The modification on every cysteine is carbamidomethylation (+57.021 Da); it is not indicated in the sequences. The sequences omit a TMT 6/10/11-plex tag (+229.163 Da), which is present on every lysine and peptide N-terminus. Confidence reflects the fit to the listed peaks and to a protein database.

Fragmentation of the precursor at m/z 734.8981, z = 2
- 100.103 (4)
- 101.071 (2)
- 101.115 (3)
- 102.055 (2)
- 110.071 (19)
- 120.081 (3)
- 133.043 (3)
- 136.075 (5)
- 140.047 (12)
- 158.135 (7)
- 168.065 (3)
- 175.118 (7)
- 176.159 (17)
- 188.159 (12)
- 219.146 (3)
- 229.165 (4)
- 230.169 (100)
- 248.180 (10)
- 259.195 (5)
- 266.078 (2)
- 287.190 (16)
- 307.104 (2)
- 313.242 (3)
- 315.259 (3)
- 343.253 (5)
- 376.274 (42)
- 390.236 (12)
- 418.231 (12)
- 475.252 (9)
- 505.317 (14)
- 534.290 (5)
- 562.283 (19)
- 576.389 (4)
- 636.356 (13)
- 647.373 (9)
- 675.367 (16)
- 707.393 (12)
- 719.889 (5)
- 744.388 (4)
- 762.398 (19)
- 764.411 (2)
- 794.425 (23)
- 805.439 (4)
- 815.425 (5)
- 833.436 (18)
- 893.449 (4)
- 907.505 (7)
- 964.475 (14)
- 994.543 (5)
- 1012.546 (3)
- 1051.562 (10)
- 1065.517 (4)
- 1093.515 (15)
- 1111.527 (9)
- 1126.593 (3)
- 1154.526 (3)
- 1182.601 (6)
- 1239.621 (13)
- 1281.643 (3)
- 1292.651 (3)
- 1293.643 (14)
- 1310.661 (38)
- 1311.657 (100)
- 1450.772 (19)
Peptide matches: {"GMGSLSAMEK": "firm"}
Theoretical neutral mass: 1467.7831 Da
Backbone bonds with an ion: 9 of 9
Source protein: Inosine-5'-monophosphate dehydrogenase (NEMVEDRAFT_v1g177384, A7RG06)
Residues: 413-422
Protein's organism: Nematostella vectensis
Stretches of unproven order: none
Matched peaks:
* 102.055 = immonium E
* 230.169 = intact tag
* 259.195 = a(1)
* 287.190 = b(1)
* 376.274 = y(1)
* 390.236 = a(2)
* 418.231 = b(2)
* 475.252 = b(3)
* 505.317 = y(2)
* 534.290 = a(4)
* 562.283 = b(4)
* 636.356 = y(3)
* 647.373 = a(5)
* 675.367 = b(5)
* 707.393 = y(4)
* 744.388 = b(6)-H2O
* 762.398 = b(6)
* 794.425 = y(5)
* 805.439 = a(7)
* 815.425 = b(7)-H2O
* 833.436 = b(7)
* 907.505 = y(6)
* 964.475 = b(8)
* 994.543 = y(7)
* 1051.562 = y(8)
* 1065.517 = a(9)
* 1093.515 = b(9)
* 1182.601 = y(9)

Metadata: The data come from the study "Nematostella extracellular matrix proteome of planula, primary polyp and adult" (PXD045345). Taxonomy: Nematostella vectensis. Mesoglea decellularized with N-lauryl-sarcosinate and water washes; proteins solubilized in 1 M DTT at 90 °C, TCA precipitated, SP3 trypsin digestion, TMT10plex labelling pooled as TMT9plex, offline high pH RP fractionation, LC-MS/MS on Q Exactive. Recorded for this sample: material: decellularized mesoglea (extracellular matrix). Peptides were produced with trypsin as the protease. The instrument in this experiment was Q Exactive.